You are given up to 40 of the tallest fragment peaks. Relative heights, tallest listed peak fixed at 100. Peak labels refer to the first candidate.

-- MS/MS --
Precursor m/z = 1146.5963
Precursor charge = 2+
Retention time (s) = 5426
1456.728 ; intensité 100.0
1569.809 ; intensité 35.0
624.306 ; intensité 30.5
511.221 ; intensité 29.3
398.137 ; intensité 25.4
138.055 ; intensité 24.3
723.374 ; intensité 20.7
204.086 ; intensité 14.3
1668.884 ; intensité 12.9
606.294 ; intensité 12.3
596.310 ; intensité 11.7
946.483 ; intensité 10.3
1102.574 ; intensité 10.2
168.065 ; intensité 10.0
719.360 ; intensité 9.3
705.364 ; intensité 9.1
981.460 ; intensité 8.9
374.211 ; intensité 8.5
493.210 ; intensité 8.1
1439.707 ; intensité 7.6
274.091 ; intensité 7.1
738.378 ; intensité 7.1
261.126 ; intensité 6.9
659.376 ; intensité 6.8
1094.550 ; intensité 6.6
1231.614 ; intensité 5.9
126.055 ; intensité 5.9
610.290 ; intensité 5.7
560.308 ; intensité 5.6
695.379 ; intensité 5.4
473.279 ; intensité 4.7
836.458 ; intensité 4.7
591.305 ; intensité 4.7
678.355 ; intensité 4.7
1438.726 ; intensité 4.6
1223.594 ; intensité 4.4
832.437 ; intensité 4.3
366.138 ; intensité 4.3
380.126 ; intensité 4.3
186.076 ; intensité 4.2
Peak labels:
* 719.360 = y6
* 832.437 = y7
* 946.483 = y8
* 1102.574 = y10
* 1231.614 = y11
* 1456.728 = y13
* 1569.809 = y14
* 1668.884 = y15
* 398.137 = b3
* 511.221 = b4
* 624.306 = b5
* 723.374 = b6
* 836.458 = b7
* 1438.726 = y13-H2O
* 1439.707 = y13-NH3
* 380.126 = b3-H2O
* 493.210 = b4-H2O
* 560.308 = b5-CH4SO
* 606.294 = b5-H2O
* 659.376 = b6-CH4SO
* 705.364 = b6-H2O
* 596.310 = a5
* 695.379 = a6
* 261.126 = int M[+15.9949]L
* 374.211 = int M[+15.9949]LL
* 473.279 = int M[+15.9949]LLV
Proposed sequence: SYM[+15.9949]LLVLPQEGVNIQDIESK (confidence 0.99)
Monoisotopic mass: 2291.1719 Da; Matched intensity: 78%; Backbone bonds with an ion: 10 of 19; Organism: Dicentrarchus labrax; Observed mass: 2291.178 Da; Order not shown by the fragments: S1-M3, P8-Q9, G11-V12, Q15-K20

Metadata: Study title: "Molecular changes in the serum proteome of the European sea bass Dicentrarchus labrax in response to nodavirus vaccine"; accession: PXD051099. Sample from Dicentrarchus labrax. Recorded for this sample: material: blood serum. The protein sample was treated with trypsin for digestion. These spectra were measured on Orbitrap Exploris 480.